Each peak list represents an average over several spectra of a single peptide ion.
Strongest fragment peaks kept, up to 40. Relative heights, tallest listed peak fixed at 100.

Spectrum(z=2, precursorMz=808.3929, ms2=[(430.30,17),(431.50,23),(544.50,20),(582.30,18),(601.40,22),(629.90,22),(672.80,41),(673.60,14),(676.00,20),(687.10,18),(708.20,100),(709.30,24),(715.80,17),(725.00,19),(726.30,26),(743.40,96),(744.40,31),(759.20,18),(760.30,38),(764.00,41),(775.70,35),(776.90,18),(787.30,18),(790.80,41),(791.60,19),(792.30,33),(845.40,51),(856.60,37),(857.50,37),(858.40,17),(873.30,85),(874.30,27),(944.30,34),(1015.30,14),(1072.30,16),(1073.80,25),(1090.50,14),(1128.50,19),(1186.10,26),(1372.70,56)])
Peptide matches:
1) GEMEEALIAQNWPK (99%)
Molecular formula: C71H110N18O23S
Calculated monoisotopic mass: 1614.7712 Da
Matched intensity: 40%
Bonds covered: 7 of 13
Protein match: Putative NAD(P)-binding protein YraR (yraR, P45469)
Organism: Escherichia coli
Residues the ladder does not order: G1-E2, M3-L7, P13-K14
Ion assignments:
y3 +WPK	430.30
y4 +N	544.50
y6 +AQ	743.40
y7 +I	856.60
y12++	715.80
b7	760.30
b8 +I	873.30
b9 +A	944.30
b10 +Q	1072.30
b12 +NW	1372.70
y6-NH3	726.30
y6 13C	744.40
b8 13C	874.30

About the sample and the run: Taxonomy: Escherichia coli. MS/MS fragmentation: CID. Fragments were measured at unit resolution, so match them within 0.5 m/z.